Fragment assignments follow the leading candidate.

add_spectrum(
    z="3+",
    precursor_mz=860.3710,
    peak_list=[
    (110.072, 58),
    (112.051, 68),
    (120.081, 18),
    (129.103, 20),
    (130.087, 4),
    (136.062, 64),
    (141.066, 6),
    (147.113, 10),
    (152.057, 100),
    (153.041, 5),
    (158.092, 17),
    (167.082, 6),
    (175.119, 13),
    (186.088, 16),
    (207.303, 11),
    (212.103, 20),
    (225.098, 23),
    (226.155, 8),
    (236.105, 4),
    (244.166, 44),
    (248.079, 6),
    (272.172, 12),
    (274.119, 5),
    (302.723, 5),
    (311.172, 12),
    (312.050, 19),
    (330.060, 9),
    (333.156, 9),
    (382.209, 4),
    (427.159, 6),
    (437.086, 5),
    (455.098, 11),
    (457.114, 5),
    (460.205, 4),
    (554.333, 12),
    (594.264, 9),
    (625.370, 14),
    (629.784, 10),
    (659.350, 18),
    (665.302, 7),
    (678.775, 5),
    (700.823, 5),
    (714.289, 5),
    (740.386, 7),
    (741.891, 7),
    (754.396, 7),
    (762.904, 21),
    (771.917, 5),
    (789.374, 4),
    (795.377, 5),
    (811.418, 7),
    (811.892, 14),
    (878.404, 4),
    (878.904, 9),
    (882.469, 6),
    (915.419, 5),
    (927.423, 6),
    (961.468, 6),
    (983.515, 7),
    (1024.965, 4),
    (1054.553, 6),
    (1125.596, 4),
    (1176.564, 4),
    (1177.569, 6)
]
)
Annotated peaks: 147.113 is y1 | 244.166 is y2 | 554.333 is y5 | 625.370 is y6 | 740.386 is y7 | 811.418 is y8 | 882.469 is y9 | 983.515 is y10 | 1054.553 is y11 | 1125.596 is y12 | 225.098 is b2 | 427.159 is b4 | 129.103 is y1-H2O | 130.087 is y1-NH3 | 226.155 is y2-H2O | 594.264 is b6-H2O | 460.205 is b9-H3PO4++ | 678.775 is b13-H3PO4++ | 714.289 is b14-H3PO4++ | 311.172 is int(PNV) | 382.209 is int(APNV) | 110.072 is Imm-H
ID: HSSDKGS[Phospho]THS[Phospho]AQAAATAADAPNVPK
Certainty: 55%
Lower-ranked matches: HSSDKGST[Phospho]HS[Phospho]AQAAATAADAPNVPK (prob. 40%)
The fragments leave the site open.

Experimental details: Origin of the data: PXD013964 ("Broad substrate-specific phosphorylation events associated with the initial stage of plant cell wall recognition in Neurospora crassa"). Organism of origin: Neurospora crassa. Recorded for this sample: strain: FGSC 2489; genotype: wild type; medium: Vogel's salts, pre-grown on 2% sucrose; treatment: D-xylose; dose: 2 mM; time: 2 minute; extract: IMAC phosphopeptide enrichment. The sample was digested using trypsin. Spectra were acquired on Q Exactive.